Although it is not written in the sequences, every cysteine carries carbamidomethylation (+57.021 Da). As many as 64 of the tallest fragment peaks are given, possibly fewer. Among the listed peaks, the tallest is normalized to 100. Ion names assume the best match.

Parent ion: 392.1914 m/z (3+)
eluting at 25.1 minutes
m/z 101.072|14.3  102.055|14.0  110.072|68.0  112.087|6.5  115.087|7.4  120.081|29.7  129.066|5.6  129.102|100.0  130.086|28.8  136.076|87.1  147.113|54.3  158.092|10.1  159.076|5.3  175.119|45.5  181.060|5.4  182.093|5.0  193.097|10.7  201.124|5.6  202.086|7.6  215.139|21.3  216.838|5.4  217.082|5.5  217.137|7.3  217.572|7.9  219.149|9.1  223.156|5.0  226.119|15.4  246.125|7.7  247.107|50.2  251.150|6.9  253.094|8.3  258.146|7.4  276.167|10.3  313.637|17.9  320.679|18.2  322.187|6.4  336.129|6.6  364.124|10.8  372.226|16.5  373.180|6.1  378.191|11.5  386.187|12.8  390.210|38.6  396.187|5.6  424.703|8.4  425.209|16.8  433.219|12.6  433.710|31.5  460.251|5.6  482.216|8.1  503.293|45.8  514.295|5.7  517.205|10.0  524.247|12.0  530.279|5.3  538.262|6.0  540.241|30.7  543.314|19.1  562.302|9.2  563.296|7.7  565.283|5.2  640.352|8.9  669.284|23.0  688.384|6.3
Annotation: y1 at 175.119, y2 at 276.167, y3 at 390.210, y4 at 503.293, y5 at 640.352, y5(2+) at 320.679, y6(2+) at 378.191, y1-NH3 at 158.092, y3-NH3 at 373.180, y7-H2O(2+) at 433.219, y7-NH3(2+) at 433.710, b4-H2O at 517.205, a1 at 101.072, precursor-H2O(3+) at 386.187, imm H at 110.072, imm R-NH3 at 112.087, imm Y at 136.076
Candidate: QYQDHLNTR
Assignment confidence: 99%
Molecular formula: C49H75N17O17 | Theoretical neutral mass: 1173.5527 Da | Backbone bonds with an ion: 6 of 8 | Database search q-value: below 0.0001 | Organism: Homo sapiens | Measured neutral mass: 1173.552 Da

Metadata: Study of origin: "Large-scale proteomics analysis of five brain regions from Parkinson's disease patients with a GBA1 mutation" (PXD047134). The origin of the sample is Homo sapiens. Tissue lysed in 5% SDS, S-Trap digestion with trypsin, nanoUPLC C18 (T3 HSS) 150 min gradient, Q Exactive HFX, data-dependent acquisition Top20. The sample: material: brain tissue; clinical group: idiopathic Parkinson's disease. Proteins were digested with trypsin. Which fragmentation method? HCD.